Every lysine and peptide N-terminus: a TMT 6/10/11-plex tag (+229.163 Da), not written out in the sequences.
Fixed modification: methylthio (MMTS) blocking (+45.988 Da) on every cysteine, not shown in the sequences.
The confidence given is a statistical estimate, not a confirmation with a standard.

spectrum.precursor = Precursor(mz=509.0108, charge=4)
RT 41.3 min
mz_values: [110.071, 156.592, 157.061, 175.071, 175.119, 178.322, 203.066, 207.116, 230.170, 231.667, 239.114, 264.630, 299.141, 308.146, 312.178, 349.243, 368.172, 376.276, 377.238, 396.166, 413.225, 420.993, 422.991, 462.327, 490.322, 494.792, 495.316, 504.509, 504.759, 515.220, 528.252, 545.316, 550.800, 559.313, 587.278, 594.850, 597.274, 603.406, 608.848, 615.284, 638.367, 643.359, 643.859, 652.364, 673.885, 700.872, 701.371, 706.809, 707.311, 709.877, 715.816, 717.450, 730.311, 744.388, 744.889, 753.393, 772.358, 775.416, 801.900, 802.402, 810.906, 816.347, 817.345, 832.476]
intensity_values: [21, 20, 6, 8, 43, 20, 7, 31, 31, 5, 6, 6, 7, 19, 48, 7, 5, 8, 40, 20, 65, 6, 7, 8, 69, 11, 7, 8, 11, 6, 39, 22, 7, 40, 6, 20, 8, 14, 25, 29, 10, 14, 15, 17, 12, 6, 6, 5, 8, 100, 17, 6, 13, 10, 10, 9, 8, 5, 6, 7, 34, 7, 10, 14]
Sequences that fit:
  FIINDREVSDSDTHR (prob. 99%)
Mods: only the fixed ones; Theoretical neutral mass: 2032.0177 Da; Precursor error: -1.8 ppm; Backbone bonds with an ion: 14 of 14; Source protein: Myomesin 2 (Myom2, Q14BI5); Location: 1049-1063; Residues the ladder does not order: none
Marked peaks:
| m/z | ion |
|---|---|
| 110.071 | imm H |
| 156.592 | y2 2+ |
| 175.071 | internal-SD-CO |
| 175.119 | y1 |
| 203.066 | internal-SD |
| 207.116 | y3 2+ |
| 230.170 | intact tag |
| 239.114 | internal-TH |
| 264.630 | y4 2+ |
| 299.141 | y5-H2O 2+ |
| 308.146 | y5 2+ |
| 312.178 | y2 |
| 349.243 | a1 |
| 377.238 | b1 |
| 413.225 | y3 |
| 462.327 | a2 |
| 490.322 | b2 |
| 494.792 | b6 2+ |
| 504.509 | p-H2O 4+ |
| 504.759 | p-NH3 4+ |
| 515.220 | internal-NDRE |
| 528.252 | y4 |
| 550.800 | b7-NH3 2+ |
| 559.313 | b7 2+ |
| 597.274 | y5-H2O |
| 603.406 | b3 |
| 608.848 | b8 2+ |
| 615.284 | y5 |
| 643.359 | b9-H2O 2+ |
| 643.859 | b9-H2O 2+ iso1 |
| 652.364 | b9 2+ |
| 700.872 | b10-H2O 2+ |
| 701.371 | b10-H2O 2+ iso1 |
| 706.809 | y12-H2O 2+ |
| 707.311 | y12-H2O 2+ iso1 |
| 709.877 | b10 2+ |
| 715.816 | y12 2+ |
| 717.450 | b4 |
| 730.311 | y6 |
| 744.388 | b11-H2O 2+ |
| 744.889 | b11-H2O 2+ iso1 |
| 753.393 | b11 2+ |
| 772.358 | y13 2+ |
| 801.900 | b12-H2O 2+ |
| 802.402 | b12-H2O 2+ iso1 |
| 810.906 | b12 2+ |
| 817.345 | y7 |
| 832.476 | b5 |

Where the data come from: The sample derives from Mus musculus. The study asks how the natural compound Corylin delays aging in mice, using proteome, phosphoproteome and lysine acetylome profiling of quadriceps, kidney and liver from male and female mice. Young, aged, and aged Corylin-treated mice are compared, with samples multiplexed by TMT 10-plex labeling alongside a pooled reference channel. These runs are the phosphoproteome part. For digestion, trypsin was used. The mass spectrometer used for acquisition was Orbitrap Fusion Lumos.